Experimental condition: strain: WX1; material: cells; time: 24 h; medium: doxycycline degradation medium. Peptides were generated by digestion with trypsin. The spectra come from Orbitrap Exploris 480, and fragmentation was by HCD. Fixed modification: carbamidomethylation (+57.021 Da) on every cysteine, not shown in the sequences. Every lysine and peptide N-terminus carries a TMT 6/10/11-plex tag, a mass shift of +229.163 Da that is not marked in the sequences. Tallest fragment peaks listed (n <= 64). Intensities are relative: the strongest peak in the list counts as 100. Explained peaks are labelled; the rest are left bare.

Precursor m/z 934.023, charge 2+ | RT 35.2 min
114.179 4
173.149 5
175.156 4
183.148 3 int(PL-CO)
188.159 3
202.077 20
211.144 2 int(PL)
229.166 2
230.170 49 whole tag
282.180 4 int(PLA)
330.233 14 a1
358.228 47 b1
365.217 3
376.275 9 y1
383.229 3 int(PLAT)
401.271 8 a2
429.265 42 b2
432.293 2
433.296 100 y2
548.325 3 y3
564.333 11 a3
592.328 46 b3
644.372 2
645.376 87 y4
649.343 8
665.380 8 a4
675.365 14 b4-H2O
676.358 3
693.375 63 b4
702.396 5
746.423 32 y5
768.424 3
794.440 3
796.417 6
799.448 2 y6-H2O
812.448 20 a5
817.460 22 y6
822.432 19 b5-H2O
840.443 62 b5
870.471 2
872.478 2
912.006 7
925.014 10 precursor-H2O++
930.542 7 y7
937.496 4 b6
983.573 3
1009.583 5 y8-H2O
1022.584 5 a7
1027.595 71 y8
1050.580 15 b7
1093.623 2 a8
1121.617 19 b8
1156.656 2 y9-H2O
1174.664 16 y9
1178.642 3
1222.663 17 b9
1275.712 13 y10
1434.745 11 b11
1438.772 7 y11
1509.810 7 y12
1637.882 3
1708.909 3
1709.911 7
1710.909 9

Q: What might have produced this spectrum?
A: QAYTFPLATPDGK (almost certain, 99%)

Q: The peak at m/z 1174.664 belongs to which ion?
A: It is y9 at m/z 1174.664: the last 9 residues (FPLATPDGK), charge 1+.